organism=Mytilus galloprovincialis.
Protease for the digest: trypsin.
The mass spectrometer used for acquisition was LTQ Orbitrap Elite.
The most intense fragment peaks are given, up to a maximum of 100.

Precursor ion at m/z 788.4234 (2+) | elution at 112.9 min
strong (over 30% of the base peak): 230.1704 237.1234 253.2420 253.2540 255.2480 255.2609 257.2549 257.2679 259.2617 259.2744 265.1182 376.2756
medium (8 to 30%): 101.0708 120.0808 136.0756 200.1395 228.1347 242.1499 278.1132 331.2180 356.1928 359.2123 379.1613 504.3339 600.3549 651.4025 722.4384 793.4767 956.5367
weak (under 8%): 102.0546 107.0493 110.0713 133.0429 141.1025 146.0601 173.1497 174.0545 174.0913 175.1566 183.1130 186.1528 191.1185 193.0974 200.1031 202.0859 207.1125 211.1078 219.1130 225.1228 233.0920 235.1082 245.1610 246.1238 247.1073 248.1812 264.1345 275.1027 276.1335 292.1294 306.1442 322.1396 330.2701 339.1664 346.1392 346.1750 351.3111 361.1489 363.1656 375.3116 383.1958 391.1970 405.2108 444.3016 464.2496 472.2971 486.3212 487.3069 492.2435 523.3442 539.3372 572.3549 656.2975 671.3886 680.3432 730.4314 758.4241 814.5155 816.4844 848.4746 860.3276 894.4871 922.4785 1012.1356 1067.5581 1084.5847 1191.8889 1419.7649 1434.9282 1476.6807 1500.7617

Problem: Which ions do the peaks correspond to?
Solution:
376.2756  y1+
504.3339  y2+
651.4025  y3+
722.4384  y4+
793.4767  y5+
956.5367  y6+
265.1182  b2+
379.1613  b3+
492.2435  b4+
486.3212  y2-H2O+
487.3069  y2-NH3+
247.1073  b2-H2O+
361.1489  b3-H2O+
237.1234  a2+
464.2496  a4+
306.1442  int(YAA)
356.1928  int(NLQ)
363.1656  int(QYA)
391.1970  int(YNL)
405.2108  int(LQY)
101.0708  Imm-Q
120.0808  Imm-F
136.0756  Imm-Y
230.1704  intact tag

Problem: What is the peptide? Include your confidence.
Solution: {"TYNLQYAAFQK(tmt)": 0.99}

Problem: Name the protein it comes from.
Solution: Lysosome-associated membrane glycoprotein 5 (MGAL_10B004099, A0A8B6HCL9), residues 427 to 437 (not unique: other genes encoding it, 1).

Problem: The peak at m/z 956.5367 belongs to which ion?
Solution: The peak at m/z 956.5367 comes from y6+, that is, the last 6 residues (YAAFQK), charge 1+.

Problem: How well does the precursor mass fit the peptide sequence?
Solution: Theoretical m/z 788.4221; mass error +1.7 ppm.